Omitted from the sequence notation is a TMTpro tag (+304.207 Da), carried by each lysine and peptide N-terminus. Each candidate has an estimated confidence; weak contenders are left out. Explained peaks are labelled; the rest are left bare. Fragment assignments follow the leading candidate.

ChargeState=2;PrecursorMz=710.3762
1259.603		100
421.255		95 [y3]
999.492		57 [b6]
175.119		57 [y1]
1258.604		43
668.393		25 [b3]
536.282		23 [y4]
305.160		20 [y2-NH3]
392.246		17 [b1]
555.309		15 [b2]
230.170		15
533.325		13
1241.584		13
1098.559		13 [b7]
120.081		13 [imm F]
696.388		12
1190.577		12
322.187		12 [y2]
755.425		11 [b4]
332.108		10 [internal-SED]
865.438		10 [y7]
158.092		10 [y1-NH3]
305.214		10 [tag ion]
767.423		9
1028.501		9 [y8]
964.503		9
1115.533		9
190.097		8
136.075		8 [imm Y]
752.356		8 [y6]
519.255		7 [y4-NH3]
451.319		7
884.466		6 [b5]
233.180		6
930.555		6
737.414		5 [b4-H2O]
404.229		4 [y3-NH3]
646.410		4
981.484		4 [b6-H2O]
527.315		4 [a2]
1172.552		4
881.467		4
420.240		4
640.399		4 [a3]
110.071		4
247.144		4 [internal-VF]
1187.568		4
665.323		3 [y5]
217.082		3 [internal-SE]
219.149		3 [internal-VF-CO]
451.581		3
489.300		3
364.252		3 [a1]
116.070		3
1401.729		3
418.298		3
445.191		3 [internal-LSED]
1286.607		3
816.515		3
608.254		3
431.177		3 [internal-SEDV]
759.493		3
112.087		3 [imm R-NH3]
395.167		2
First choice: SYLSEDVFR
Reliability: very strong
PTMs: only the fixed ones
Calculated monoisotopic mass: 1418.7366 Da
Mass error: +0.9 ppm
Share of listed intensity explained: 61%
Cleavages seen: 8 of 8
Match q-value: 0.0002
Taxon: Mus musculus
Order not fixed by the main ion series: none

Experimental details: Derived from Mus musculus. Conditions of this sample: strain: C57BL/6J; genotype: wild type; mixed in run: ages 6, 15, 24 and 30 months. Peptides were produced with trypsin as the protease. Tandem mass spectra were obtained on Orbitrap Fusion Lumos.